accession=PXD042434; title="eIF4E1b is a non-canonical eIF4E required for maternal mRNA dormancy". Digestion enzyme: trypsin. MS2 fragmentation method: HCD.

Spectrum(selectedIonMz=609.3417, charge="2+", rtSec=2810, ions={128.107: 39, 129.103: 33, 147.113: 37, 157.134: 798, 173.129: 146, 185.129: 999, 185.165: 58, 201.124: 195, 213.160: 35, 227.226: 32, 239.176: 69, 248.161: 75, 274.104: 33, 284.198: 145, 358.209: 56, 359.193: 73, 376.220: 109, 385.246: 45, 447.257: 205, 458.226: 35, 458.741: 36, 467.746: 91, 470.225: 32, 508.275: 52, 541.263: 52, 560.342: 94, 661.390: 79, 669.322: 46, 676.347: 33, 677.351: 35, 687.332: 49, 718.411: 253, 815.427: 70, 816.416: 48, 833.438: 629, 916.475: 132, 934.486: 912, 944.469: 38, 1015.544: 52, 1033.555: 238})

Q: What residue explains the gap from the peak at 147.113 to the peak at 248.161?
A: Delta = 101.048; match: threonine (T) (residue mass 101.048).

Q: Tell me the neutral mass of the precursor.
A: (m/z − 1.00728) × 2 = 1216.669 Da.

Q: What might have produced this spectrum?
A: ALVTN[Deamidated]GTLAQTK
Est. probability: 99%

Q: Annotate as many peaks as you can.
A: {"185.13": "b_2+", "934.49": "y_9+", "157.13": "a_2+", "833.44": "y_8+", "718.41": "y_7+", "1033.56": "y_10+", "447.26": "y_4+", "201.12": "VT internal", "173.13": "VT-CO internal", "284.20": "b_3+", "916.48": "y_9-H2O+", "376.22": "y_3+", "560.34": "y_5+", "467.75": "y_9++", "661.39": "y_6+", "248.16": "y_2+", "359.19": "y_3-NH3+", "815.43": "y_8-H2O+", "185.17": "LV-CO internal", "358.21": "y_3-H2O+", "1015.54": "y_10-H2O+", "508.28": "y_10-H2O++", "816.42": "y_8-NH3+", "385.25": "b_4+", "147.11": "y_1+", "458.74": "y_9-H2O++", "213.16": "LV internal", "274.10": "TN[Deamidated]G internal", "129.10": "y_1-H2O+"}

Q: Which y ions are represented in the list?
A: y1, y2, y3, y4, y5, y6, y7, y8, y9 and y10.

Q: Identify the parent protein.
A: Histone H1 (si:dkey-23a13.17, A0A140LH24), residues 77 to 88 (shared; other genes: 5).

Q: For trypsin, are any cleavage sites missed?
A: Count: 0.

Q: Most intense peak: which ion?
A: You are looking at b_2+ at m/z 185.129, which corresponds to the first 2 residues (AL), charge 1+.